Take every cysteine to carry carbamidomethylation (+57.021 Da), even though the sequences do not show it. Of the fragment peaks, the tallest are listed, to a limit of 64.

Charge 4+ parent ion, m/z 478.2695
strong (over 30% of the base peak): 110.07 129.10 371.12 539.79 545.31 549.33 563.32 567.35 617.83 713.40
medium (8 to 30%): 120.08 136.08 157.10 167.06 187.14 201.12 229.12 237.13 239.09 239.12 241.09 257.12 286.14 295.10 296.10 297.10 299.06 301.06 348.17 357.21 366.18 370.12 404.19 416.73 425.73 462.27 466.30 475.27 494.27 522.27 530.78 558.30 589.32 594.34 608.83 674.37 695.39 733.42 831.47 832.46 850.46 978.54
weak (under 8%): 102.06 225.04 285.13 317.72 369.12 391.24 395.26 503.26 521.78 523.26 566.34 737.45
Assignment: KYVATLGVEVHPLVFHT [very strong]
Chemical formula: C91H140N22O23
Share of listed intensity explained: 64%
Protein match: GTP-binding nuclear protein Ran (RAN, P62826)
Taxon: Homo sapiens
Peaks accounted for: {"y1-H2O": 102.06, "imm. H": 110.07, "imm. F": 120.08, "int. GV-CO": 129.10, "imm. Y": 136.08, "int. GV": 157.10, "int. VE-CO": 201.12, "int. VE": 229.12, "int. VH": 237.13, "y2-H2O": 239.12, "y2": 257.12, "int. FH": 285.13, "int. GVE": 286.14, "int. EVH-H2O": 348.17, "y6(2+)": 357.21, "int. EVH": 366.18, "b3": 391.24, "y3": 404.19, "y7-H2O(2+)": 416.73, "y7(2+)": 425.73, "b4": 462.27, "y8(2+)": 475.27, "y4": 503.26, "y9-H2O(2+)": 530.78, "y9(2+)": 539.79, "b5-H2O": 545.31, "b5": 563.32, "y10(2+)": 589.32, "int. PLVFH": 594.34, "y11-H2O(2+)": 608.83, "y11(2+)": 617.83, "y12(2+)": 674.37, "y6-H2O": 695.39, "y6": 713.40, "b7": 733.42, "y7": 850.46}

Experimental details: Sample: Homo sapiens. Sample details: strain: Jurkat; extract: K-GG peptide immunoprecipitation; method: SILAC triple labelling (light/medium/heavy), basic reversed-phase fractionation; fraction: basic reversed-phase fraction 1. The data were collected using HCD fragmentation.